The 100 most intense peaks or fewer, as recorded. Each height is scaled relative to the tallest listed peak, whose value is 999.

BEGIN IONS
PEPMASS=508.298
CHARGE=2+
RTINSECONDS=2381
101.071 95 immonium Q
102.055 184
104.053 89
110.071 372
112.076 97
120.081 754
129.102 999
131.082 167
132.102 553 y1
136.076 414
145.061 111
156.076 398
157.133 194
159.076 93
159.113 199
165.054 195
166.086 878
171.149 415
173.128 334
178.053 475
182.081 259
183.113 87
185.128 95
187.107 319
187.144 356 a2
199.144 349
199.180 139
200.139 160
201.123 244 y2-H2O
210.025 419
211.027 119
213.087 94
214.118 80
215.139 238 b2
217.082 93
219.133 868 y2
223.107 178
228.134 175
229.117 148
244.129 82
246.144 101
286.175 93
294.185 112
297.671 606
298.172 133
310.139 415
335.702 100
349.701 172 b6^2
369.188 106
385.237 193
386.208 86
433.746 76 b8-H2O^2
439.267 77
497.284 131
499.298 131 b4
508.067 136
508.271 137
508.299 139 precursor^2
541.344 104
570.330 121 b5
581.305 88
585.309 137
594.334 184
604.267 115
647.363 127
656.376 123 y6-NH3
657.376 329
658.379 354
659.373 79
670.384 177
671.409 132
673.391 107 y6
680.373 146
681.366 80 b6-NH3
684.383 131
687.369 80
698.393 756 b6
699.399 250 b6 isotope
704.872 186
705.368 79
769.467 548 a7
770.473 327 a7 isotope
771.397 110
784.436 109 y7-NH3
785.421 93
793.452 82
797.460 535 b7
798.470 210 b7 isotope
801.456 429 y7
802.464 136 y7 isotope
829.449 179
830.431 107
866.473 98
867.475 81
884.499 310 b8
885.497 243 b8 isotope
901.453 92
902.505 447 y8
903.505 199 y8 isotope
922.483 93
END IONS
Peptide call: ITQRAQVSL [very strong]
Chemical formula: C43H78N14O14
Calculated monoisotopic mass: 1014.5822 Da
Share of listed intensity explained: 34%
Species: Homo sapiens
Order taken from the database: none

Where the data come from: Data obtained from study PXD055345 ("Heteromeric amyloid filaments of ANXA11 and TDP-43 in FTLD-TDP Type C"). The sample material stems from Homo sapiens. Experimental condition: material: prefrontal cortex, sarkosyl-insoluble filament extract; clinical group: FTLD-TDP type C; extract: sarkosyl-insoluble, chymotrypsin digest; fraction: 2. The protein sample was treated with chymotrypsin for digestion. Instrument: Q Exactive Plus (fragmentation by HCD).